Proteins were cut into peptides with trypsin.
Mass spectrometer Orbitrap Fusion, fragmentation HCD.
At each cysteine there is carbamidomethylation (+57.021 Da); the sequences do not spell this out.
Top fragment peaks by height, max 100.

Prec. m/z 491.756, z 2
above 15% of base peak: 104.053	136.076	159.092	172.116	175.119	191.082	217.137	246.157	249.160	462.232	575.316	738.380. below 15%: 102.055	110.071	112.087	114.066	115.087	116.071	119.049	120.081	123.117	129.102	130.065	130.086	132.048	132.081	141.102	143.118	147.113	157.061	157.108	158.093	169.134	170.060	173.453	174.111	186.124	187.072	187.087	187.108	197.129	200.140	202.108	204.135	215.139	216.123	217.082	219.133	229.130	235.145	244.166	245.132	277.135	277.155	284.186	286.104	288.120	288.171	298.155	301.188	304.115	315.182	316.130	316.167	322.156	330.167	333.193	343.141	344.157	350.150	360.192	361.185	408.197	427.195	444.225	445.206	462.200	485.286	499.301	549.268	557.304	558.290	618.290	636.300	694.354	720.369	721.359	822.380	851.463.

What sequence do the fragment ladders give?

Neutral precursor mass: 981.497 Da, from m/z 491.756 at charge 2+.

y-ion ladder, read starting at the C-terminus, from H2O plus a proton (19.018):
y1 175.119: +156.101 = R
y2 246.157: +71.038 = A
y3 361.185: +115.028 = D
y4 462.232: +101.047 = T
y5 575.316: +113.084 = L/I
y6 738.380: +163.064 = Y
y7 851.463: +113.083 = L/I
From the last y ion to the intact peptide (MH+): 131.04 = M

b series (read from the N-terminus; start 1.007, a proton):
b2 245.132: +244.125 = possibly F + P, or L/I + M (order not shown)
b3 408.197: +163.065 = Y

The match is MIYLTDAR (calculated mass 981.495 Da). Caveat: nothing in these steps tells L from I.

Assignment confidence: firm, 99%
Fragment ions: {"104.053": "imm. M", "112.087": "imm. R-NH3", "136.076": "imm. Y", "157.108": "y1-H2O", "158.093": "y1-NH3", "175.119": "y1", "187.072": "int DA", "197.129": "int LT-H2O", "215.139": "int LT", "217.082": "int TD", "217.137": "a2", "229.130": "y2-NH3", "245.132": "b2", "246.157": "y2", "249.160": "int IY-CO", "277.155": "int IY", "288.120": "int TDA", "330.167": "int LTD", "344.157": "y3-NH3", "361.185": "y3", "408.197": "b3", "444.225": "y4-H2O", "445.206": "y4-NH3", "462.232": "y4", "557.304": "y5-H2O", "558.290": "y5-NH3", "575.316": "y5", "720.369": "y6-H2O", "721.359": "y6-NH3", "738.380": "y6", "851.463": "y7"}